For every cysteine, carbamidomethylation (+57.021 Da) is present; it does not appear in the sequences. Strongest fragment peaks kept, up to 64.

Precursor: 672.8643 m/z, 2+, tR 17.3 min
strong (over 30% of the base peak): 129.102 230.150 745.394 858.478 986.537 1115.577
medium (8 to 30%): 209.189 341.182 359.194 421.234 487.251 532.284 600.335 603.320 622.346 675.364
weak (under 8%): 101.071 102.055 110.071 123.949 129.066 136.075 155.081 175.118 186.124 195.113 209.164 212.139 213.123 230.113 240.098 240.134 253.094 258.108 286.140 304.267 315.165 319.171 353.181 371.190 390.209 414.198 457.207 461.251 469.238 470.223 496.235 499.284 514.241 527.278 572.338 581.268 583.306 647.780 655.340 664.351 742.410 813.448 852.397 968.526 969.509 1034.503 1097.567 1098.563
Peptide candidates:
* TKEQIAAAAAAGSR, almost certain, 99%
Calculated mass: 1343.7157 Da
Error: -1.2 ppm
Explained intensity: 76%
From protein: 40S ribosomal protein S25 (TGGT1_231140, S7V273)
Organism: Toxoplasma gondii
Peak assignments: 101.07 [imm(Q)] | 102.06 [imm(E)] | 129.07 [int. AG] | 175.12 [y1] | 212.14 [b2-H2O] | 213.12 [b2-NH3] | 230.11 [int. EQ-CO] | 230.15 [b2] | 240.10 [int. EQ-H2O] | 258.11 [int. EQ] | 319.17 [y3] | 341.18 [b3-H2O] | 353.18 [int. EQI-H2O] | 359.19 [b3] | 371.19 [int. EQI] | 390.21 [y4] | 421.23 [y10-NH3²⁺] | 461.25 [y5] | 469.24 [b4-H2O] | 470.22 [b4-NH3] | 487.25 [b4] | 499.28 [int. KEQI] | 532.28 [y6] | 572.34 [a5] | 583.31 [b5-NH3] | 600.34 [b5] | 603.32 [y7] | 622.35 [y13²⁺] | 664.35 [parent-NH3²⁺] | 742.41 [b7] | 745.39 [y9] | 813.45 [b8] | 858.48 [y10] | 968.53 [y11-H2O] | 969.51 [y11-NH3] | 986.54 [y11] | 1097.57 [y12-H2O] | 1098.56 [y12-NH3] | 1115.58 [y12]

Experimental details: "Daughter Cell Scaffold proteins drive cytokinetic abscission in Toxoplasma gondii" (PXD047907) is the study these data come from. This sample is of Toxoplasma gondii GT1 origin. Sample details: material: tachyzoites. Digestion protease: trypsin. MS used: Q Exactive.